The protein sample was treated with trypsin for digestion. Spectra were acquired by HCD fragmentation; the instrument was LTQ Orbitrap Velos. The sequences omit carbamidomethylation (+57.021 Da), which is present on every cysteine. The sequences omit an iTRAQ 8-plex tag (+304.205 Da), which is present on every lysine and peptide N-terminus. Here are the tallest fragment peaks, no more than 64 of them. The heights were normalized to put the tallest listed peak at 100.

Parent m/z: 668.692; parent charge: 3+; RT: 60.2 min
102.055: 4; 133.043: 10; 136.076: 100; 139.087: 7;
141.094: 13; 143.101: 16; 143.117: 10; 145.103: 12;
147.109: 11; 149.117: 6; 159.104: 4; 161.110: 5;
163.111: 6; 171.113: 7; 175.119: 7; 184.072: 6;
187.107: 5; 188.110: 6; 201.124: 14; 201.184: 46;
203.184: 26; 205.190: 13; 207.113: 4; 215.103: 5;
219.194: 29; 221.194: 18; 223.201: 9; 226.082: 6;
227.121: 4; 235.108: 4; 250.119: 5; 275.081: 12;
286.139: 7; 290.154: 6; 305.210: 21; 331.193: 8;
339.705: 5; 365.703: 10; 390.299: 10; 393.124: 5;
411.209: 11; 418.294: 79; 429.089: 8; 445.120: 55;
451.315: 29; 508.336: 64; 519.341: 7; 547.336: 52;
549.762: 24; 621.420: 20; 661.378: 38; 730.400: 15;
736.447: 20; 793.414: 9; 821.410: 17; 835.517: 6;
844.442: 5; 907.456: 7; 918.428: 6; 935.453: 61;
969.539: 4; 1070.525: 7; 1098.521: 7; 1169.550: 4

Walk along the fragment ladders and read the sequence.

Precursor at m/z 668.692 and 3+, hence neutral mass 2003.054 Da.

y ions read from the C-terminal end; the starting point is water plus a proton (19.018):
y1 451.315: +432.297 = K(+304.21)
y2 508.336: +57.021 = G
y3 621.420: +113.084 = L/I
y4 736.447: +115.027 = D
y5 835.517: +99.070 = V
Last y ion to whole peptide (MH+): 1168.54 = a stretch of undetermined residues

The b-ion series, read from the N-terminus, with a start of 1.007 (one proton):
b1 418.294: +417.287 = L/I with the terminal +304.21
b2 547.336: +129.042 = E
b3 661.378: +114.042 = N
b4 821.410: +160.032 = C(+57.02)
b5 935.453: +114.043 = N
b6 1098.521: +163.068 = Y
b7 1169.550: +71.029 = A

Spectrum assigned to LENCNYAVDLGK (calc. 2003.061 Da). The ladders do not distinguish L from I.

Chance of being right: 0.99
Labelled peaks: 102.055 = Imm-E; 133.043 = Imm-C(cam); 136.076 = Imm-Y; 143.117 = internal AV-CO; 171.113 = internal AV; 187.107 = internal VD-CO; 207.113 = internal YA-CO; 215.103 = internal VD; 235.108 = internal YA; 275.081 = internal NC; 286.139 = internal AVD; 305.210 = intact tag; 390.299 = a1; 418.294 = b1; 451.315 = y1; 508.336 = y2; 519.341 = a2; 547.336 = b2; 621.420 = y3; 661.378 = b3; 736.447 = y4; 793.414 = a4; 821.410 = b4; 835.517 = y5; 907.456 = a5; 918.428 = b5-NH3; 935.453 = b5; 1070.525 = a6; 1098.521 = b6; 1169.550 = b7